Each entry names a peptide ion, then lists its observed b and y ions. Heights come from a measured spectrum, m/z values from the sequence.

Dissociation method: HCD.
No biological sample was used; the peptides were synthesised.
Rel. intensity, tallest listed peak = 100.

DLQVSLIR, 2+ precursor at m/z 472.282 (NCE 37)
-----
488.319/100.00 <y4>
587.388/97.46 <y5>
715.446/69.38 <y6>
175.119/40.60 <y1>
229.118/29.74 <b2>
288.203/21.18 <y2>
357.177/13.96 <b3>
401.287/13.55 <y3>
244.663/1.79 <y4++>
456.245/0.99 <b4>
358.227/0.35 <y6++>
294.197/0.29 <y5++>
-----

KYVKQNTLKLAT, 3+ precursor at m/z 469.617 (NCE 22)
-----
639.874/100.00 <y11++>
644.393/40.48 <b11++>
558.343/38.99 <y10++>
120.066/26.34 <y1>
608.874/20.65 <b10++>
545.366/13.49 <y5>
508.809/10.16 <y9++>
191.103/9.49 <y2>
552.332/9.34 <b9++>
391.234/8.72 <b3>
432.282/6.65 <y4>
519.329/6.23 <b4>
646.413/5.66 <y6>
760.456/4.96 <y7>
431.743/4.73 <b7++>
292.166/4.32 <b2>
444.761/4.30 <y8++>
488.285/3.57 <b8++>
381.219/3.07 <b6++>
324.197/2.51 <b5++>
975.562/2.40 <b8>
304.187/1.59 <y3>
888.515/1.40 <y8>
1016.610/1.07 <y9>
323.710/0.73 <y6++>
260.168/0.57 <b4++>
-----

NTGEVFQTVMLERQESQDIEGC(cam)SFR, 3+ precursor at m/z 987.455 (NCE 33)
-----
1230.568/100.00 <y20++>
1093.004/68.80 <y18++>
216.098/67.82 <b2>
1373.134/56.20 <y23++>
1157.034/49.12 <y19++>
1042.480/42.38 <y17++>
402.162/40.70 <b4>
1280.102/39.50 <y21++>
992.946/39.45 <y16++>
175.119/29.96 <y1>
806.363/28.88 <y13++>
868.398/27.51 <y7>
626.271/27.29 <y5>
927.426/21.34 <y15++>
1198.516/18.46 <y10>
755.314/16.66 <y6>
1344.623/13.29 <y22++>
273.119/13.00 <b3>
870.884/11.68 <y14++>
569.250/9.53 <y4>
983.425/8.98 <y8>
-----

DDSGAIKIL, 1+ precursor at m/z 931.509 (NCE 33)
-----
446.152/100.00 <b5>
373.281/27.69 <y3>
559.236/26.07 <b6>
800.415/25.37 <b8>
375.115/13.15 <b4>
687.331/3.91 <b7>
486.365/3.66 <y4>
318.093/3.02 <b3>
701.456/2.97 <y7>
231.061/2.74 <b2>
245.186/2.73 <y2>
816.483/1.02 <y8>
614.424/0.62 <y6>
557.402/0.39 <y5>
-----

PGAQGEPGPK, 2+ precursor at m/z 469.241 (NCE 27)
-----
783.400/100.00 <y8>
584.304/71.29 <y6>
155.081/55.91 <b2>
398.240/45.14 <y4>
147.113/36.45 <y1>
354.177/32.54 <b4>
540.241/20.29 <b6>
637.294/18.77 <b7>
840.421/15.66 <y9>
-----

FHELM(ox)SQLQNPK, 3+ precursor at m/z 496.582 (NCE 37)
-----
414.177/100.00 <b3>
244.166/86.38 <y2>
285.135/74.41 <b2>
527.261/61.72 <b4>
599.351/57.62 <y5>
358.208/37.87 <y3>
486.267/29.42 <y4>
674.297/20.63 <b5>
147.113/15.10 <y1>
337.652/8.98 <b5++>
814.442/7.72 <y7>
481.242/5.78 <y8++>
381.168/5.71 <b6++>
727.410/4.39 <y6>
761.329/3.54 <b6>
889.387/2.56 <b7>
300.179/1.04 <y5++>
264.134/0.86 <b4++>
1002.471/0.60 <b8>
-----

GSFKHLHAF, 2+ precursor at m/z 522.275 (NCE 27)
-----
439.735/100.00 <b8++>
404.217/46.07 <b7++>
624.325/31.71 <y5>
374.182/29.88 <y3>
237.123/22.40 <y2>
807.426/20.95 <b7>
450.248/20.09 <y7++>
670.367/19.78 <b6>
166.086/16.50 <y1>
752.420/14.55 <y6>
493.764/9.20 <y8++>
487.266/8.58 <y4>
376.714/7.10 <y6++>
899.489/4.70 <y7>
145.061/3.73 <b2>
420.224/3.70 <b4>
557.283/3.50 <b5>
292.129/1.60 <b3>
878.463/0.95 <b8>
-----

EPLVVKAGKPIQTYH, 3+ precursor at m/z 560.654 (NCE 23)
-----
379.695/100.00 <y6++>
621.354/82.76 <y11++>
156.077/50.59 <y1>
571.819/49.98 <y10++>
758.383/46.56 <y6>
727.430/28.59 <y13++>
670.888/26.07 <y12++>
507.772/17.38 <y9++>
548.246/16.61 <y4>
661.330/8.40 <y5>
420.188/6.86 <y3>
472.253/6.41 <y8++>
762.943/6.21 <b14++>
319.140/4.84 <y2>
439.255/4.49 <b4>
227.103/4.22 <b2>
340.187/3.38 <b3>
922.572/3.05 <b9>
443.743/2.90 <y7++>
538.324/2.77 <b5>
1014.537/2.19 <y9>
461.790/2.06 <b9++>
775.956/1.61 <y14++>
737.456/1.42 <b7>
943.500/0.87 <y8>
-----

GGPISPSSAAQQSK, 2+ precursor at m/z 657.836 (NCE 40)
-----
212.103/100.00 <b3>
903.453/79.39 <y9>
147.113/44.34 <y1>
990.485/44.21 <y10>
561.299/31.20 <y5>
719.368/30.93 <y7>
490.262/17.54 <y4>
234.145/13.49 <y2>
1103.569/13.23 <y11>
362.203/12.85 <y3>
806.400/11.61 <y8>
452.230/10.19 <y9++>
-----

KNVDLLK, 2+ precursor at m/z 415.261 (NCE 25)
-----
701.419/100.00 <y6>
147.113/77.39 <y1>
373.281/23.74 <y3>
683.409/20.62 <b6>
570.325/19.17 <b5>
587.376/17.85 <y5>
260.197/17.53 <y2>
457.241/15.98 <b4>
488.308/6.75 <y4>
-----

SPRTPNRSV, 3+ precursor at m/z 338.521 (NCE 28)
-----
463.762/100.00 <y8++>
415.236/27.34 <y7++>
442.241/25.07 <b4>
475.262/19.29 <y4>
361.219/16.86 <y3>
572.315/12.48 <y5>
341.193/10.82 <b3>
286.661/9.91 <y5++>
405.222/8.65 <b7++>
221.624/5.81 <b4++>
205.118/5.62 <y2>
-----

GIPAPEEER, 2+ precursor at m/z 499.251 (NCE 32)
-----
659.299/100.00 <y5>
330.153/57.13 <y5++>
827.389/37.23 <y7>
414.198/29.57 <y7++>
730.337/16.54 <y6>
304.162/6.80 <y2>
433.204/5.29 <y3>
365.672/5.21 <y6++>
562.247/5.10 <y4>
175.119/4.20 <y1>
171.113/3.85 <b2>
268.166/1.84 <b3>
339.203/0.84 <b4>
-----

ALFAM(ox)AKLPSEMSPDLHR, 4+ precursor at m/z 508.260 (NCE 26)
-----
615.971/100.00 <y16+++>
637.342/79.54 <y5>
185.128/46.00 <b2>
319.174/45.43 <y5++>
566.948/39.06 <y15+++>
814.400/36.30 <y14++>
724.374/33.72 <y6>
543.269/30.18 <y14+++>
362.690/19.74 <y6++>
849.919/17.22 <y15++>
584.774/15.67 <y10++>
425.262/13.88 <y3>
332.197/10.96 <b3>
175.119/10.93 <y1>
540.289/10.89 <y4>
855.414/10.06 <y7>
740.882/9.91 <y13++>
428.211/9.67 <y7++>
390.185/9.47 <y10+++>
213.135/9.14 <y3++>
312.178/8.20 <y2>
705.364/7.75 <y12++>
653.666/7.51 <y17+++>
862.486/5.91 <b8>
403.234/5.30 <b4>
536.248/4.86 <y9++>
641.316/4.81 <y11++>
1168.542/4.41 <y10>
480.273/2.10 <b9++>
588.310/2.01 <b11++>
621.307/1.78 <b6>
984.457/1.60 <y8>
427.880/0.97 <y11+++>
-----

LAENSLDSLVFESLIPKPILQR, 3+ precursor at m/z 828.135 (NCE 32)
-----
851.546/100.00 <y7>
185.128/31.20 <b2>
928.038/25.15 <y16++>
1440.857/22.01 <y12>
626.398/21.50 <y5>
964.630/19.68 <y8>
720.932/19.46 <y12++>
1164.746/16.96 <y10>
870.525/15.10 <y15++>
770.466/14.88 <y13++>
314.171/10.89 <b3>
175.119/10.46 <y1>
1028.096/9.40 <y18++>
426.277/9.08 <y7++>
984.580/8.82 <y17++>
1085.118/8.54 <y19++>
1149.639/8.43 <y20++>
827.009/6.09 <y14++>
-----